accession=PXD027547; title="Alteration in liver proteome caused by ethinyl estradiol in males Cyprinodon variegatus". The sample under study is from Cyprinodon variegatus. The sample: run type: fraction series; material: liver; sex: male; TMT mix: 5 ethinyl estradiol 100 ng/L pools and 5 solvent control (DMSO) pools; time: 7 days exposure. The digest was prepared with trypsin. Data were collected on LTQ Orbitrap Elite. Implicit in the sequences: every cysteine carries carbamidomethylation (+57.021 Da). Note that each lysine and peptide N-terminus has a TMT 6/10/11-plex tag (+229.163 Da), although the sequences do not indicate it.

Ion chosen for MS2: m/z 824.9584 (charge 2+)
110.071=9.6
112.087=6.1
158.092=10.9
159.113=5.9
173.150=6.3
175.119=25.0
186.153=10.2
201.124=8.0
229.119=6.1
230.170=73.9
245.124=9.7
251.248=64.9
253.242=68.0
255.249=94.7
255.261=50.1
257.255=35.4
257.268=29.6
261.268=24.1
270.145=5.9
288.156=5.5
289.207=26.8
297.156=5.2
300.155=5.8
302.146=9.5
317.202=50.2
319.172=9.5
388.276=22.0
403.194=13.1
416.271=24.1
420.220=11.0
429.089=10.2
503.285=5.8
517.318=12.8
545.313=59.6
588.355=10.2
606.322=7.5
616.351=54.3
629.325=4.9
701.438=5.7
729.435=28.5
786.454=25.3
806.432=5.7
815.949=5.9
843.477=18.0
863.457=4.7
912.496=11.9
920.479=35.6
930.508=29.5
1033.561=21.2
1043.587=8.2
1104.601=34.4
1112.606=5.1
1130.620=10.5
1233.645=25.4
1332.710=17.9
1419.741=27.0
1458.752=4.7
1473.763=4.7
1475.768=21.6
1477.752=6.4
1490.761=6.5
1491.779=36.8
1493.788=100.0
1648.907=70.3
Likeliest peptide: SVEALGGSLSVTGSR - very strong
Modifications: only the fixed ones
Precursor mass error: +1.7 ppm
Explained intensity: 57%
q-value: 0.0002
Order not shown by the fragments: G13-S14
Matched peaks: cleaved tag (230.170) | prec (1648.907) | b(3) (545.313) | b(4) (616.351) | b(1) (317.202) | y(10) (920.479) | y(12) (1104.601) | b(8) (930.508) | b(5) (729.435) | a(1) (289.207) | y(13) (1233.645) | b(6) (786.454) | y(1) (175.119) | b(2) (416.271) | a(2) (388.276) | y(11) (1033.561) | b(7) (843.477) | y(14) (1332.710) | y(4)-NH3 (403.194) | a(3) (517.318) | b(8)-H2O (912.496) | y(4) (420.220) | y(1)-NH3 (158.092) | b(10) (1130.620) | a(4) (588.355) | y(2)-NH3 (245.124) | y(3)-NH3 (302.146) | y(3) (319.172) | b(9) (1043.587) | int. SL (201.124) | y(6) (606.322) | Imm-R-NH3 (112.087) | int. VE (229.119) | int. SLS-H2O (270.145) | prec-H2O++ (815.949) | int. VEA (300.155) | a(5) (701.438) | y(8) (806.432) | int. SLS (288.156) | b(10)-H2O (1112.606) | y(9) (863.457)